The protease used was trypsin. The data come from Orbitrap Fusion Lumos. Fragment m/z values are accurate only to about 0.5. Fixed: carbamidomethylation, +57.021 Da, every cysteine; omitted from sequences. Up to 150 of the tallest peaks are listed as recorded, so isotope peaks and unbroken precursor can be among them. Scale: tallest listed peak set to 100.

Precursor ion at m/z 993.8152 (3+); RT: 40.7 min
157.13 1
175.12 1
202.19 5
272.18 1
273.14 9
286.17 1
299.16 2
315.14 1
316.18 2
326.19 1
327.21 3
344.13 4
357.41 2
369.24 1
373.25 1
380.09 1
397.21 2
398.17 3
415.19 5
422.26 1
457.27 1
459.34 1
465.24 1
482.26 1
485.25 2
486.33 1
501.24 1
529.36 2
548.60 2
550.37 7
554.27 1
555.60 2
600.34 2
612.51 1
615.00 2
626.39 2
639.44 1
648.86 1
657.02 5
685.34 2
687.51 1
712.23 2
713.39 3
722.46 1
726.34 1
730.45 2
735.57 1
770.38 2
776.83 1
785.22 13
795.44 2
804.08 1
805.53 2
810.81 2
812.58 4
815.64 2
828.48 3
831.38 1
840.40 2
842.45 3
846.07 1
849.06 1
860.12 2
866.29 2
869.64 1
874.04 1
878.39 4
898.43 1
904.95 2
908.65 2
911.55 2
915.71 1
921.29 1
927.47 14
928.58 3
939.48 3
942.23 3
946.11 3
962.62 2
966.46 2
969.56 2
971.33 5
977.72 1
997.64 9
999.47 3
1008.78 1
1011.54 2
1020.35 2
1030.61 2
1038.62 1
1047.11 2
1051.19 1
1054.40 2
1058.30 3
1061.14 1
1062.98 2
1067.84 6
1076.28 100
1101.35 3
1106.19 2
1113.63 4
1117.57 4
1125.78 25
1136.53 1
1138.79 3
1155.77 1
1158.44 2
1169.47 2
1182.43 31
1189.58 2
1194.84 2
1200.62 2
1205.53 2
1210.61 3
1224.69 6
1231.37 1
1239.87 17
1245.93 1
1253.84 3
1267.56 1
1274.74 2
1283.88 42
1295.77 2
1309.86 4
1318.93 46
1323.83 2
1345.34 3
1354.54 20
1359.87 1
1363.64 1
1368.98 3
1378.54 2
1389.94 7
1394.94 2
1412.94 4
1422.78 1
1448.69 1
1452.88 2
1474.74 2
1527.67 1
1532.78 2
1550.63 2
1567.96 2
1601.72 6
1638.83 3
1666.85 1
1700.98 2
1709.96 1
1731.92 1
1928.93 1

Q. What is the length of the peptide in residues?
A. 28 residues long.

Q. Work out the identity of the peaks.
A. 1076.28 (y19^2+); 1318.93 (y24^2+); 1182.43 (y21^2+); 1125.78 (y20^2+); 1354.54 (y25^2+); 1239.87 (y22^2+); 927.47 (y7); 785.22 (y13^2+); 273.14 (b3); 550.37 (y4); 1389.94 (y26^2+); 415.19 (b5); 202.19 (b2); 1113.63 (y9); 344.13 (b4); 1309.86 (y24-H2O^2+); 842.45 (y14^2+); 713.39 (b8-NH3); 828.48 (y6); 398.17 (b5-NH3); 928.58 (y7 isotope); 327.21 (b4-NH3); 969.56 (b20^2+); 730.45 (b8); 485.25 (b6-NH3); 397.21 (b5-H2O)

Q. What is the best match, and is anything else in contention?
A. SNAAASDLVPLGEADREAVADVYDEFVR, probability 0.99

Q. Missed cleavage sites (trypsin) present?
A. 1 left uncut: after R16.

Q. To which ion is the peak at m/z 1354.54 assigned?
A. The signal at m/z 1354.54 is annotated y25^2+: the last 25 residues (AASDLVPLGEADREAVADVYDEFVR), charge 2+.

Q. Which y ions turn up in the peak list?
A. y4, y6, y7, y9, y13, y14, y19, y20, y21, y22, y24, y25 and y26.